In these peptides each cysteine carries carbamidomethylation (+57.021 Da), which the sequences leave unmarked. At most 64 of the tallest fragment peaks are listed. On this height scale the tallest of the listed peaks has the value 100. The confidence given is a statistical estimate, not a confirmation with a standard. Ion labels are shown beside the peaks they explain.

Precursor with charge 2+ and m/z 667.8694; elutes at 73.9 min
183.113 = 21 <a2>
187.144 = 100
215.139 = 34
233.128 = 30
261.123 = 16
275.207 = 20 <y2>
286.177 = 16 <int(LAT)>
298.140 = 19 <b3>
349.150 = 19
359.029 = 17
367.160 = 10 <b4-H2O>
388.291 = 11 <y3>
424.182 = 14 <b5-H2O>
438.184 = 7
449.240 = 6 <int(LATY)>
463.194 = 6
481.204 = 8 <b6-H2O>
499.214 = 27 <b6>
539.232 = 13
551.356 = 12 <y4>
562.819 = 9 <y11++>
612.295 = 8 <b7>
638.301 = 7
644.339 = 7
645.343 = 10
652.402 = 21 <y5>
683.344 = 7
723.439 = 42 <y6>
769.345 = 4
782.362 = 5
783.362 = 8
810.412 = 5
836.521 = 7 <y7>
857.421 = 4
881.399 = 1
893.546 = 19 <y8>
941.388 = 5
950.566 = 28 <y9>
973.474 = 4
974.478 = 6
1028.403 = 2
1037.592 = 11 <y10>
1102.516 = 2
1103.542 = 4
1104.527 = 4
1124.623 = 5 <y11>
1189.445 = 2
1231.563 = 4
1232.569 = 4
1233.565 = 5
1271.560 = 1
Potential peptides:
1. (pyro)-QVSSGGLATYLKK, 99%
Formula: C60H99N15O19; Calculated mass: 1333.7242 Da; Matched intensity: 48%; Cleavages seen: 10 of 12; Protein match: Complement C1q subcomponent subunit C (c1qc, A0ABM3CI90); Protein positions: 198-210; Species: Salmo salar; Order not shown by the fragments: Q1-V2

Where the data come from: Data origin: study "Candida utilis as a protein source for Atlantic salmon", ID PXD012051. Organism: Salmo salar. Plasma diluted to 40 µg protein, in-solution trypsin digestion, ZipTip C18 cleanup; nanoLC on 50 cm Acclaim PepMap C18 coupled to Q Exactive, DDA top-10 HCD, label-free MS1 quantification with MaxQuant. Conditions of this sample: material: blood plasma. Digestion enzyme: trypsin. MS/MS acquired on Q Exactive.